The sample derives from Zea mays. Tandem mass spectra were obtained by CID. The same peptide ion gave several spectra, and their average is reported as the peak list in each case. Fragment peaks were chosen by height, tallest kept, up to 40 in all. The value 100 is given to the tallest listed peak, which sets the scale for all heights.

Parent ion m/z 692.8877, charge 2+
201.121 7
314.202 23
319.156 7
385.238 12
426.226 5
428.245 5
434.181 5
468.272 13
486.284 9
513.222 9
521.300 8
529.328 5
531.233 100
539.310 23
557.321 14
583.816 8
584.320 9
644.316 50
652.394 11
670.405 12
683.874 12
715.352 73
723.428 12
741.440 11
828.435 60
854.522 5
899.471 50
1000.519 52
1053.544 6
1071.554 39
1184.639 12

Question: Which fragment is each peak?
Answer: {"319.16": "y3", "434.18": "y4", "531.23": "y5", "644.32": "y6", "715.35": "y7", "828.44": "y8", "899.47": "y9", "1000.52": "y10", "1071.55": "y11", "1184.64": "y12", "201.12": "b2", "314.20": "b3", "385.24": "b4", "486.28": "b5", "557.32": "b6", "670.41": "b7", "741.44": "b8", "854.52": "b9", "513.22": "y5-H2O", "1053.54": "y11-H2O", "583.82": "y12-H2O(2+)", "468.27": "b5-H2O", "539.31": "b6-H2O", "652.39": "b7-H2O", "723.43": "b8-H2O", "529.33": "a6", "683.87": "prec-H2O(2+)", "584.32": "y12-H2O(2+) 13C"}

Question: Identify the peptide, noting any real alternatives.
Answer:
#1 SLLATALALPDDGK: 0.99